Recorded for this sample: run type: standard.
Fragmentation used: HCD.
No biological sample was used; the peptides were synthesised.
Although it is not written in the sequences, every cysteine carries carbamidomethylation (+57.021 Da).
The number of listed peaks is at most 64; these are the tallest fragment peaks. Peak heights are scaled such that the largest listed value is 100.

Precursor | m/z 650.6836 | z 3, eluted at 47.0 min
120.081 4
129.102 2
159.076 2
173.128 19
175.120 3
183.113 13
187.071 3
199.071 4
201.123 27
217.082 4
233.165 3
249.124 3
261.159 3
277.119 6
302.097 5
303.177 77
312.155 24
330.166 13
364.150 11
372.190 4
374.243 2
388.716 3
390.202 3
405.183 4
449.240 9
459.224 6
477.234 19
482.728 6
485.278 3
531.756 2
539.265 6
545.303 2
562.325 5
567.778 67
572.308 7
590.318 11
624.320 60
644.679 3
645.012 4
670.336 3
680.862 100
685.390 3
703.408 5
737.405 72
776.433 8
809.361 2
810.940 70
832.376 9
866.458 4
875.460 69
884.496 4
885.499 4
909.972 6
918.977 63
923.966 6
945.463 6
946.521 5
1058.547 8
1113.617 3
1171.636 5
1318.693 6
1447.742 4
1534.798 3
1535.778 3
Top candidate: LSEFILLGLSSRSEDQR, 0.99
PTMs: none
Chemical formula: C84H140N24O29
Precursor error: +3.7 ppm
Intensity explained: 88%
Bonds covered: 11 of 16
Observed mass: 1949.029 Da
Residues whose order the peaks leave open: S10-D15
Marked peaks: 175.120 is y1+, 303.177 is y2+, 482.728 is y8++, 539.265 is y9++, 567.778 is y10++, 624.320 is y11++, 680.862 is y12++, 737.405 is y13++, 810.940 is y14++, 875.460 is y15++, 918.977 is y16++, 201.123 is b2+, 330.166 is b3+, 477.234 is b4+, 590.318 is b5+, 703.408 is b6+, 866.458 is y15-H2O++, 909.972 is y16-H2O++, 183.113 is b2-H2O+, 312.155 is b3-H2O+, 459.224 is b4-H2O+, 572.308 is b5-H2O+, 685.390 is b6-H2O+, 173.128 is a2+, 449.240 is a4+, 562.325 is a5+, 644.679 is parent-H2O+++, 645.012 is parent-NH3+++, 199.071 is int(SE-H2O), 217.082 is int(SE), 233.165 is int(FI-CO), 249.124 is int(EF-CO), 261.159 is int(FI), 277.119 is int(EF), 364.150 is int(SEF), 372.190 is int(EFI-H2O), 374.243 is int(FIL), 390.202 is int(EFI), 120.081 is imm(F)